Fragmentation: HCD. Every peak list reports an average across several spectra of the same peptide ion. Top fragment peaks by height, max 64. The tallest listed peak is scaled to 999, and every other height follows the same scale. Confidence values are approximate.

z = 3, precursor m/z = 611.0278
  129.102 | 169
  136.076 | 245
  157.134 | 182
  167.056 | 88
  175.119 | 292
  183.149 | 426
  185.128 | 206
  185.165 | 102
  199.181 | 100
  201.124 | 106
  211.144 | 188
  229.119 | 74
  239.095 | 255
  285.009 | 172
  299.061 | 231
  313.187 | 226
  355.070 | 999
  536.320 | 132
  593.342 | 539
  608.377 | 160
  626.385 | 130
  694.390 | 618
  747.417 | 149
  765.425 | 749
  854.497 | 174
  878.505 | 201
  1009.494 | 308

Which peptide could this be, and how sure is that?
{"LAQLTVIDVLATGFTLR": "99%"}

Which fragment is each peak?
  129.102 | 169 [?]
  136.076 | 245 [?]
  157.134 | 182 [a2]
  167.056 | 88 [?]
  175.119 | 292 [y1]
  183.149 | 426 [?]
  185.128 | 206 [b2]
  185.165 | 102 [?]
  199.181 | 100 [?]
  201.124 | 106 [int(TV)]
  211.144 | 188 [?]
  229.119 | 74 [int(ID)]
  239.095 | 255 [?]
  285.009 | 172 [?]
  299.061 | 231 [?]
  313.187 | 226 [b3]
  355.070 | 999 [?]
  536.320 | 132 [y4]
  593.342 | 539 [y5]
  608.377 | 160 [b6-H2O]
  626.385 | 130 [b6]
  694.390 | 618 [y6]
  747.417 | 149 [y7-H2O]
  765.425 | 749 [y7]
  854.497 | 174 [b8]
  878.505 | 201 [y8]
  1009.494 | 308 [?]

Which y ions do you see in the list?
y1, y4, y5, y6, y7 and y8.

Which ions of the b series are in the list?
b2, b3, b6 and b8.